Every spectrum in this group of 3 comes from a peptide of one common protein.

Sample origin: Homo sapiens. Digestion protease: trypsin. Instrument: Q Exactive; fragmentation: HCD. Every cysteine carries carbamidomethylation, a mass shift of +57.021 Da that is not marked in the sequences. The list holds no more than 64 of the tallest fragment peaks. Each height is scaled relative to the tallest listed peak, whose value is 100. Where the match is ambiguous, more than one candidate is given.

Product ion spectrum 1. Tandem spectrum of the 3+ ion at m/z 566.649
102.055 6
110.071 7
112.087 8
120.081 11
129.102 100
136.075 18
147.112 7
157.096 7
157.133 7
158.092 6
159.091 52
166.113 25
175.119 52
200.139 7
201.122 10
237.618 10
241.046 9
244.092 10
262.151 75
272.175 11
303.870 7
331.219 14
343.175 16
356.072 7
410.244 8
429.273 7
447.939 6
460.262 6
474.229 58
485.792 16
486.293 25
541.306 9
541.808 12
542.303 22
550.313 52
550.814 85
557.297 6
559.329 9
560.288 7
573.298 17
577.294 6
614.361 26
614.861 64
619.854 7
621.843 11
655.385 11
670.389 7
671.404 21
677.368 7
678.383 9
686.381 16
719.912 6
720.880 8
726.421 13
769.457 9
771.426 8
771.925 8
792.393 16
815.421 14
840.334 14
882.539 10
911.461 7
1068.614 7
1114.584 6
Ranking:
  GVWLKNGKELVPDSR | 0.99
Assignments:
  102.055 imm. E
  112.087 imm. R-NH3
  129.102 a2
  157.096 b2
  158.092 y1-NH3
  159.091 imm. W
  175.119 y1
  237.618 y4++
  262.151 y2
  343.175 b3
  474.229 y4
  573.298 y5
  621.843 y11++
  678.383 y12++
  686.381 y6
  771.426 y13++
  771.925 y13++ M+1
  815.421 y7
  1114.584 y10

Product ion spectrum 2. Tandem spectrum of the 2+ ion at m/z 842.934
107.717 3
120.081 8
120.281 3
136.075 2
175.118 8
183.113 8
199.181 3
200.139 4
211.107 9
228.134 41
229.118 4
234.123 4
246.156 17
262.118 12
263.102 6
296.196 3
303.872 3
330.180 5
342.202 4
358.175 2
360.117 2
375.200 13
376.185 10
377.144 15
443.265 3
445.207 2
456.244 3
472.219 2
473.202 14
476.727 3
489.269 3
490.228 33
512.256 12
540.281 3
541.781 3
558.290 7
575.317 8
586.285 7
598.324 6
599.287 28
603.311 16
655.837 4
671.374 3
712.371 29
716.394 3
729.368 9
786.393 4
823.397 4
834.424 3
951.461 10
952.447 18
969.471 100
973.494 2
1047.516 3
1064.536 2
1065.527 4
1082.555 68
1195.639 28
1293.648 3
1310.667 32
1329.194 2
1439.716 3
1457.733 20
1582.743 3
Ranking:
  LNFDLIQELSHEAR | 0.99
Assignments:
  120.081 imm. F
  175.118 y1
  200.139 a2
  211.107 b2-NH3
  228.134 b2
  229.118 int. DL
  234.123 int. NF-CO
  246.156 y2
  262.118 int. NF
  263.102 int. FD
  342.202 int. DLI
  358.175 b3-NH3
  375.200 b3
  376.185 int. FDL
  377.144 int. NFD
  472.219 b4-H2O
  473.202 b4-NH3
  476.727 y8-NH3++
  489.269 int. FDLI
  490.228 b4
  512.256 y4
  541.781 y9++
  575.317 a5
  586.285 b5-NH3
  598.324 y10++
  599.287 y5
  603.311 b5
  655.837 b11++
  712.371 y6
  716.394 b6
  729.368 y12++
  786.393 y13++
  823.397 y7-H2O
  834.424 parent-NH3++
  951.461 y8-H2O
  952.447 y8-NH3
  969.471 y8
  973.494 b8
  1064.536 y9-H2O
  1065.527 y9-NH3
  1082.555 y9
  1195.639 y10
  1293.648 b11-NH3
  1310.667 b11
  1439.716 b12
  1457.733 y12

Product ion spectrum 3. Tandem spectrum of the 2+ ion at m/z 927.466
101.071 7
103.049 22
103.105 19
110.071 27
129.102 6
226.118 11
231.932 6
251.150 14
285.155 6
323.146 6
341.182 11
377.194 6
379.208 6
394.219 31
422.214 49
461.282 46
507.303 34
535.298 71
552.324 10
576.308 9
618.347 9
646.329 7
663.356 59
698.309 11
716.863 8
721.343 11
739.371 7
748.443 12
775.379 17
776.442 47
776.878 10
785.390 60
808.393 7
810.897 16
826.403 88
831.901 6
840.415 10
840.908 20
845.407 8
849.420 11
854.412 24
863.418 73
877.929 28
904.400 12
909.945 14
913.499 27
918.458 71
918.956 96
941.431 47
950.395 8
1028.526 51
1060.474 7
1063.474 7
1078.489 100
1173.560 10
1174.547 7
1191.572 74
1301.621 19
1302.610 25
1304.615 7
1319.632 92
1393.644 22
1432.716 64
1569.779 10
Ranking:
  VGQHLQLHDSYDRASK | 0.99
Assignments:
  101.071 imm. Q
  110.071 imm. H
  129.102 a2
  251.150 int. HL
  285.155 b3
  323.146 int. GQH
  379.208 int. QHL
  394.219 a4
  422.214 b4
  461.282 y4
  507.303 a5
  535.298 b5
  576.308 y5
  646.329 b6-NH3
  663.356 b6
  716.863 y12++
  739.371 y6
  748.443 a7
  775.379 b13++
  776.442 b7
  776.878 y13-NH3++
  785.390 y13++
  808.393 y7-H2O
  810.897 b14++
  826.403 y7
  840.415 y14-H2O++
  840.908 y14-NH3++
  845.407 b15-H2O++
  849.420 y14++
  854.412 b15++
  877.929 y15++
  913.499 b8
  918.458 parent-H2O++
  918.956 parent-NH3++
  941.431 y8
  1028.526 b9
  1060.474 y9-H2O
  1078.489 y9
  1173.560 y10-H2O
  1174.547 y10-NH3
  1191.572 y10
  1301.621 y11-H2O
  1302.610 y11-NH3
  1319.632 y11
  1393.644 b12
  1432.716 y12
  1569.779 y13

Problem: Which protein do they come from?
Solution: Myosin-binding protein C, cardiac-type (MYBPC3, Q14896).

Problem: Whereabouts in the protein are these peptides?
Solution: VGQHLQLHDSYDRASK (203-218), GVWLKNGKELVPDSR (575-589), LNFDLIQELSHEAR (821-834).

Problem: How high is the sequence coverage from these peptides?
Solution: covered=45; length=1274 residues; coverage=4%